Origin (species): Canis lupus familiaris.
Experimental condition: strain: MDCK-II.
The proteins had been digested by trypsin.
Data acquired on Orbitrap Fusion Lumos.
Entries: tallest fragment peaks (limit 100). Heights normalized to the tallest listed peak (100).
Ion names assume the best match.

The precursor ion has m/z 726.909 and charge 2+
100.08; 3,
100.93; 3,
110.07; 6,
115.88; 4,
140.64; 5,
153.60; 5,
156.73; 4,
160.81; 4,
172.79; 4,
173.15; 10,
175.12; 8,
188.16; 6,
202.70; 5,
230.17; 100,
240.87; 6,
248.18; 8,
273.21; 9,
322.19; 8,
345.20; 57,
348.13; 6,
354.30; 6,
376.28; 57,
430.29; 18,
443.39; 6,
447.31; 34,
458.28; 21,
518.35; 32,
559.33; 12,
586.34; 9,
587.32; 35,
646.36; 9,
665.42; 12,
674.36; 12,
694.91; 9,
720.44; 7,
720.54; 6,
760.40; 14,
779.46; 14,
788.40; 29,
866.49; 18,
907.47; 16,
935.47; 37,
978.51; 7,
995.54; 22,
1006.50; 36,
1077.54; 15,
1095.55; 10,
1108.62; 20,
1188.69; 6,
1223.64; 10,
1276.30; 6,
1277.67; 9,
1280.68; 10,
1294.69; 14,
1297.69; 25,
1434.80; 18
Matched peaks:
- y1, 376.28
- y2, 447.31
- y3, 518.35
- y4, 665.42
- y5, 779.46
- y6, 866.49
- y7, 995.54
- y8, 1108.62
- b1, 345.20
- b2, 458.28
- b3, 587.32
- b4, 674.36
- b5, 788.40
- b6, 935.47
- b7, 1006.50
- b8, 1077.54
- y7-NH3, 978.51
- a2, 430.29
- a3, 559.33
- a4, 646.36
- a5, 760.40
- a6, 907.47
- intact tag, 230.17
Peptide candidates:
- (+229.16)-DLESNFAAK(+229.16)	0.99
Modified residues: a TMT 6/10/11-plex tag on the N-terminus and a TMT 6/10/11-plex tag on K9 | Elemental formula: C59[13C]8H107N13[15N]2O20 | Theoretical neutral mass: 1451.8026 Da